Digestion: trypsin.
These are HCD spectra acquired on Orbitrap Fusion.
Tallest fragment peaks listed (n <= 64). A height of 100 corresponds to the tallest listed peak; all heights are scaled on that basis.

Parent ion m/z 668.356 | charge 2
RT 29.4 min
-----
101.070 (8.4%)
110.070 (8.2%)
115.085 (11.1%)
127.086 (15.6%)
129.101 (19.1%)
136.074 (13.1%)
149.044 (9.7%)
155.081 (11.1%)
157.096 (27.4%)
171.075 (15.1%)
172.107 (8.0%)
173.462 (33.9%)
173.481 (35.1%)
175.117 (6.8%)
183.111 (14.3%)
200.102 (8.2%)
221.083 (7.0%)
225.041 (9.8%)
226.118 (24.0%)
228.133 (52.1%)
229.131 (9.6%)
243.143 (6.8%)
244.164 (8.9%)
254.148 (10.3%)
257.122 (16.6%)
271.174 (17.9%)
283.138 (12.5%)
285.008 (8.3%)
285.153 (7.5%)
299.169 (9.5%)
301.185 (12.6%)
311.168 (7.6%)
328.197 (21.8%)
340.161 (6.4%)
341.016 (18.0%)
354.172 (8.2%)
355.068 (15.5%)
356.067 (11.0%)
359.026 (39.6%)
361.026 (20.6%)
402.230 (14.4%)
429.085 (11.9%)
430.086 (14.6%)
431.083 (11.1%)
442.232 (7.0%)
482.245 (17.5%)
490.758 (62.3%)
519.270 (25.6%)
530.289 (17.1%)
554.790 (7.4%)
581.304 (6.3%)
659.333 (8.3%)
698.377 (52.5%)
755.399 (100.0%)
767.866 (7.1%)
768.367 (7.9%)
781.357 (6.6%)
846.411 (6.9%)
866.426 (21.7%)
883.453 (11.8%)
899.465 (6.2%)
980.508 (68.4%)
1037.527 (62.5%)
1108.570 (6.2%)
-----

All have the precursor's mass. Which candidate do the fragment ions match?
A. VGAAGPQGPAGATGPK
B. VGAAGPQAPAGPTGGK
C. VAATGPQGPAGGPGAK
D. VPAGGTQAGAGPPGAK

Option: A; peptide: VGAAGPQGPAGATGPK. The counts of b and y ions that match are 18 for A, 13 for B, 0 for C and 0 for D.

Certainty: 0.99
Annotated peaks: {"immonium Q": 101.070, "internal-GP-CO": 127.086, "a2": 129.101, "internal-GP": 155.081, "b2": 157.096, "internal-GAA": 200.102, "internal-PQ": 226.118, "b3": 228.133, "y2": 244.164, "internal-GAAG": 257.122, "a4": 271.174, "internal-GPQ": 283.138, "b4": 299.169, "y3": 301.185, "internal-GPQG": 340.161, "internal-AGPQ": 354.172, "y4": 402.230, "y10²⁺": 442.232, "y11-NH3²⁺": 482.245, "y11²⁺": 490.758, "y12²⁺": 519.270, "y6": 530.289, "y13²⁺": 554.790, "b7": 581.304, "y8": 698.377, "y9": 755.399, "b11-NH3": 846.411, "y10-NH3": 866.426, "y10": 883.453, "y11": 980.508, "y12": 1037.527, "y13": 1108.570}